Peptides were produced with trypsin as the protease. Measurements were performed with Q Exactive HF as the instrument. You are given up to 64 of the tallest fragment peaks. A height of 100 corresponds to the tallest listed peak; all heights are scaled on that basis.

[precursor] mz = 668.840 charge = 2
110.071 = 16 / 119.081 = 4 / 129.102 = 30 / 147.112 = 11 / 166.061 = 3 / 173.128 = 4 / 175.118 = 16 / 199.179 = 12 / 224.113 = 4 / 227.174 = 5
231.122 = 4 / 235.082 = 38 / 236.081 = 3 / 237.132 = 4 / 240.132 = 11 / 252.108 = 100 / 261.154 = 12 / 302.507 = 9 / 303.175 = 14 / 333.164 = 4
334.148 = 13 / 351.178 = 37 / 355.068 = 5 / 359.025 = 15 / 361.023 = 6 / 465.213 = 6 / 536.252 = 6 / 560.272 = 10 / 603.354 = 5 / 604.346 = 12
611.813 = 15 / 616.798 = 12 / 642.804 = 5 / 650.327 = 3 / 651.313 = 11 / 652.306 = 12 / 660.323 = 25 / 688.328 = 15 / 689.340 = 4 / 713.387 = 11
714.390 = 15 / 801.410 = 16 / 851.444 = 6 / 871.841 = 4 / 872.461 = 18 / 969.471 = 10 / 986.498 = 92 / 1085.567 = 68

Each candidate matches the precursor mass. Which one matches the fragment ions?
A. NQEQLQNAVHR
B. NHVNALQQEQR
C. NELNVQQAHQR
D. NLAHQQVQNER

Answer B: NHVNALQQEQR. Counting the matched b and y ions gives 2 for A, 13 for B, 3 for C and 2 for D.

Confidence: 99%
Peak identities: 110.071 -> H immonium, 175.118 -> y1, 224.113 -> a2, 235.082 -> b2-NH3, 237.132 -> HV internal, 252.108 -> b2, 303.175 -> y2, 333.164 -> b3-H2O, 334.148 -> b3-NH3, 351.178 -> b3, 465.213 -> b4, 536.252 -> b5, 560.272 -> y4, 611.813 -> y10^2, 660.323 -> parent-NH3^2, 688.328 -> y5, 801.410 -> y6, 872.461 -> y7, 969.471 -> y8-NH3, 986.498 -> y8, 1085.567 -> y9